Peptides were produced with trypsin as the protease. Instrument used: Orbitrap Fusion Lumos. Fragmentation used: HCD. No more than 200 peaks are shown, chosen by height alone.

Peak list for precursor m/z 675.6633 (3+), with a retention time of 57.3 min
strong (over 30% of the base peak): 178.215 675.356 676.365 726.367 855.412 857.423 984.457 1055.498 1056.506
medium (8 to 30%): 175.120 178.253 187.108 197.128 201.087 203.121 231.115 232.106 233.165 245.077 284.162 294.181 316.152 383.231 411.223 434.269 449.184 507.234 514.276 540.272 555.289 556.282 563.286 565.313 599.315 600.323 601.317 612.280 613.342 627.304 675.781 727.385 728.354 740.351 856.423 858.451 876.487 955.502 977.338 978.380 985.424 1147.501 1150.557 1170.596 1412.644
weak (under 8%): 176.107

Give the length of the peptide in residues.
Length: 18 residues.

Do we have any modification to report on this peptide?
None to report.

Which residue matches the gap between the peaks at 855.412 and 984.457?
Spacing 129.045 -> glutamate (E), residue mass 129.043.

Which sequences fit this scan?
MVSPVVDEIAEEYESSIK
Probability: 99%

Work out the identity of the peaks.
y4 434.269; y6 726.367; y7 855.412; y8 984.457; y9 1055.498; y12 1412.644; b2 231.115; b5 514.276; b6 613.342; b7 728.354; b8 857.423; b11 1170.596; y10-18 1150.557; a2 203.121; internal VS 187.108; internal PV 197.128; internal AE 201.087; internal DE 245.077; internal VSP 284.162; internal VSPV 383.231; internal PVVD 411.223; internal PVVDE 540.272; y7 M+1 856.423; y9 M+1 1056.506